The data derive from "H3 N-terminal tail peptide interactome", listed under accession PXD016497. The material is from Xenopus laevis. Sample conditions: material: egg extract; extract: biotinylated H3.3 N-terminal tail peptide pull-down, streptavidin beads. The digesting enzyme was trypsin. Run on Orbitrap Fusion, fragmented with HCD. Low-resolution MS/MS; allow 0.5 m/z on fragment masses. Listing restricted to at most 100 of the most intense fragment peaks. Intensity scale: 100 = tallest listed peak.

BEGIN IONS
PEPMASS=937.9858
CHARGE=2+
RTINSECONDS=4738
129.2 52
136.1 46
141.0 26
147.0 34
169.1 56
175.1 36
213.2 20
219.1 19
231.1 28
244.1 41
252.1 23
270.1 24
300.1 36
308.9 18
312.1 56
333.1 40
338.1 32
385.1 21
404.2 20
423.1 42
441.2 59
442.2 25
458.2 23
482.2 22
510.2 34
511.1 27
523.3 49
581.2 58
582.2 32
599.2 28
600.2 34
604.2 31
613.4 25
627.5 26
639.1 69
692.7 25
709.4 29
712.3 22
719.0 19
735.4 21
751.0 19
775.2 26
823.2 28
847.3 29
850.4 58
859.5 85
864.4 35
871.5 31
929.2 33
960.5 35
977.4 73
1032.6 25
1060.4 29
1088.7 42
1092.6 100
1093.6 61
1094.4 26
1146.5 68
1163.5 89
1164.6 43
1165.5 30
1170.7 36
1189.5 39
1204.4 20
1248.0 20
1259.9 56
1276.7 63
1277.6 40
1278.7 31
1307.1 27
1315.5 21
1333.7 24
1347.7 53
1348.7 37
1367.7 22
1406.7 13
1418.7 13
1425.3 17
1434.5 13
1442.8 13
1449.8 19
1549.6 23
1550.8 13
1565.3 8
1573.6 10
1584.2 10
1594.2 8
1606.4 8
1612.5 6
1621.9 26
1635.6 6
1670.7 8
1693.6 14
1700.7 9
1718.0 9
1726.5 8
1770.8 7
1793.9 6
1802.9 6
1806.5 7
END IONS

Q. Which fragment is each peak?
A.
ion	m/z
y9	1092.6
y10	1163.5
y8	977.4
y11++	639.1
y11	1276.7
y9 13C	1093.6
b4	441.2
b6-H2O	581.2
b3	312.1
y12	1347.7
y4	523.3
imm(Y)	136.1
y10 13C	1164.6
b4-H2O	423.1
y11 13C	1277.6
y12 13C	1348.7
y1	175.1
y7	864.4
b5-H2O	510.2
precursor-H2O++	929.2
y2	338.1
b6	599.2
b7	712.3
b16	1700.7

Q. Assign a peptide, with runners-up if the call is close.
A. (pyro)-QVTESALADLNNIGKYR [0.99]

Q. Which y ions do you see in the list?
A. y1, y2, y4, y7, y8, y9, y10, y11 and y12.